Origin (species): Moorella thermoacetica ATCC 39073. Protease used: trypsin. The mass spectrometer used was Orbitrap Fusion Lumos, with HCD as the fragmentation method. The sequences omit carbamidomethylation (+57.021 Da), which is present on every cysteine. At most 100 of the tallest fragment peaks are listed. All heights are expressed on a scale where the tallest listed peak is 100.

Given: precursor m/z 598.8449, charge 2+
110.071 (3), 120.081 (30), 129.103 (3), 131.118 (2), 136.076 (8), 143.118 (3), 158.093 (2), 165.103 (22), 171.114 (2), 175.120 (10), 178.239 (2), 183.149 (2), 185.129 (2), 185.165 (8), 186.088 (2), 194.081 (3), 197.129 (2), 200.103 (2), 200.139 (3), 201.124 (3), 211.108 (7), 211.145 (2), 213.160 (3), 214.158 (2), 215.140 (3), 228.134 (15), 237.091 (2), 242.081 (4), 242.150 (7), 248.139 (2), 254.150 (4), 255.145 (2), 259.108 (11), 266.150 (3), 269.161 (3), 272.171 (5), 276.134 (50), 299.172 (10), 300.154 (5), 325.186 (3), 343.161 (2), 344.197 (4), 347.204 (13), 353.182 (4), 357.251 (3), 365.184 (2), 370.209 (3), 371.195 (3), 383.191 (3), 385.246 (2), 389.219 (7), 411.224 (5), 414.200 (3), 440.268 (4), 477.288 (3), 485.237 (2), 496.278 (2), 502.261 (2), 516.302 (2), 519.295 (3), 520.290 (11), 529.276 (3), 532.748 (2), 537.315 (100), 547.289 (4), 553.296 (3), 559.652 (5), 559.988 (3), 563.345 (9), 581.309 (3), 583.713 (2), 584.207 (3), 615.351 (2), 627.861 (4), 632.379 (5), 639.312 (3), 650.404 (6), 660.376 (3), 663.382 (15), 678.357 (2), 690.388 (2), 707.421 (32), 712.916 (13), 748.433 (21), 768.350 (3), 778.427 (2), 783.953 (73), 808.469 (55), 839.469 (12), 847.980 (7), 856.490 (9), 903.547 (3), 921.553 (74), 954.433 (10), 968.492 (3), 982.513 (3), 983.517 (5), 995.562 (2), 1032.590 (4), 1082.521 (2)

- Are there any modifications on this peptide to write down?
  No.

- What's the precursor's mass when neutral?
  1195.675 Da, which is the difference m/z − 1.00728 multiplied by 2.

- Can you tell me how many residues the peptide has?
  It contains 11 residues.

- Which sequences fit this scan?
  FQLTGIPPAPR
Assignment confidence: very strong, 99%

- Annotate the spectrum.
  y5+ = 537.315, y9+ = 921.553, y8+ = 808.469, b2+ = 276.134, y7+ = 707.421, imm. F = 120.081, b2-NH3+ = 259.108, y5-NH3+ = 520.290, y1+ = 175.120, b3+ = 389.219, internal QL = 242.150, y6+ = 650.404, y2+ = 272.171, a6+ = 632.379, b5+ = 547.289, y10-NH3+ = 1032.590, y5++ = 269.161, internal GI-CO = 143.118, y9-H2O+ = 903.547, b6+ = 660.376, internal LT = 215.140, a5+ = 519.295, internal PPA = 266.150, b5-H2O+ = 529.276, internal LT-H2O = 197.129, y10-H2O++ = 516.302, internal GI = 171.114, internal IP = 211.145, internal LTGI = 385.246, internal IP-CO = 183.149, y1-NH3+ = 158.093, y2-NH3+ = 255.145, a2+ = 248.139
Likely also present: VQAAVAELRPLALDTAR, 3+, precursor 598.68. Ions: b2+ = 228.134, b3+ = 299.172, y3+ = 347.204, b4+ = 370.209, y8+ = 856.490